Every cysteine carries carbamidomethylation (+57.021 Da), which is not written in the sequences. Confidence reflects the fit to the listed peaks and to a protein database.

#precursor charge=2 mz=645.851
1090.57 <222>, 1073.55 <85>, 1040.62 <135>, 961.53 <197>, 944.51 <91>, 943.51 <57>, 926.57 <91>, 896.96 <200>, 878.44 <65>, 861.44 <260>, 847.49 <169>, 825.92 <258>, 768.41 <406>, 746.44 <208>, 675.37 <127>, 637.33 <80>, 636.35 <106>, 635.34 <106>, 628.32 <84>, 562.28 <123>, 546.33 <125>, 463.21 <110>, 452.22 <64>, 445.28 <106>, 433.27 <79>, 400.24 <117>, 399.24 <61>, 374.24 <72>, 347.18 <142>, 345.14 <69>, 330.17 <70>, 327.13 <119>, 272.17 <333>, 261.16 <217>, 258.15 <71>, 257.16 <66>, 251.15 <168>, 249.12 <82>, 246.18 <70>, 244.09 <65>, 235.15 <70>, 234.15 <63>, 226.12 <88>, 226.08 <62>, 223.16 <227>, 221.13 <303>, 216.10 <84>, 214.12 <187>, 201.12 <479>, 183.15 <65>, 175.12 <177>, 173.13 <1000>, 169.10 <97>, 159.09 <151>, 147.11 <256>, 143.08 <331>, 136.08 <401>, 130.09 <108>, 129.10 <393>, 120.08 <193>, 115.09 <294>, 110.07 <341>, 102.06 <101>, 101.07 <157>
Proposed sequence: SLENTVTTAINK (firm)
Modifications: none | Elemental formula: C54H95N15O21 | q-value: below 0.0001 | Protein match: Teashirt homolog 2 (TSHZ2, Q9NRE2) | Position in protein: 519-530 | Protein's organism: Homo sapiens
Fragment assignments: 147.11 (y1); 261.16 (y2); 374.24 (y3); 445.28 (y4); 546.33 (y5); 746.44 (y7); 847.49 (y8); 961.53 (y9); 1090.57 (y10); 201.12 (b2); 330.17 (b3); 129.10 (y1-18); 130.09 (y1-17); 944.51 (y9-17); 1073.55 (y10-17); 173.13 (a2); 637.33 (precursor-17^2); 327.13 (internal ENT-18); 345.14 (internal ENT); 102.06 (immonium E)

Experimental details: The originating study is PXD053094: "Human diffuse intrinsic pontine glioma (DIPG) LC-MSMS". Sampled organism(s): Homo sapiens. Sample details: material: anti-Flag immunoprecipitate from whole-cell lysate; extract: Flag affinity pull-down, SDS-PAGE gel bands. Peptides were produced with trypsin as the protease. Instrument used: Q Exactive HF. Fragmentation used: HCD.